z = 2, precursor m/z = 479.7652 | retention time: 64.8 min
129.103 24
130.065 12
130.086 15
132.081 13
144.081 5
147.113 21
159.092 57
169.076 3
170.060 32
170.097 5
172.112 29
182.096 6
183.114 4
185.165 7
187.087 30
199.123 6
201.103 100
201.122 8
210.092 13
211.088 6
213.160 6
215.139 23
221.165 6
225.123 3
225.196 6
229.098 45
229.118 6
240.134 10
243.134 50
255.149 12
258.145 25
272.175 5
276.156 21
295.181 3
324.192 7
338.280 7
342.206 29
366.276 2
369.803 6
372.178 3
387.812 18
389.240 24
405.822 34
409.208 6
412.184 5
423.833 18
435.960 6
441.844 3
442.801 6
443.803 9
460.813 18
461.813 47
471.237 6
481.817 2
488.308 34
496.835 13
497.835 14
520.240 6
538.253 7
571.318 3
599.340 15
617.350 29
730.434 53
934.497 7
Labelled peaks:
m/z 147.11: y1+ +K
m/z 276.16: y2+ +E
m/z 389.24: y3+ +L
m/z 488.31: y4+ +V
m/z 617.35: y5+ +E
m/z 730.43: y6+ +L
m/z 229.10: b1+ +(ac)-W
m/z 129.10: y1-H2O+
m/z 130.09: y1-NH3+
m/z 258.15: y2-H2O+
m/z 599.34: y5-H2O+
m/z 201.10: a1+
m/z 185.17: internal-VL-CO
m/z 201.12: internal-EV-CO
m/z 213.16: internal-VL
m/z 215.14: internal-LE-CO
m/z 225.12: internal-LE-H2O
m/z 229.12: internal-EV
m/z 243.13: internal-LE
m/z 159.09: Imm-W
Putative IDs:
- (ac)-WLEVLEK | 99%
Chemical formula: C46H71N9O13
Mass error: -1.3 ppm
Bond coverage: 6 of 6
Protein: Golgi-associated PDZ and coiled-coil motif-containing protein (GOPC, Q9HD26)
Measured neutral mass: 957.516 Da

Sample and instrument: Biological source: Homo sapiens. The digestion used trypsin. Fragmentation method: HCD.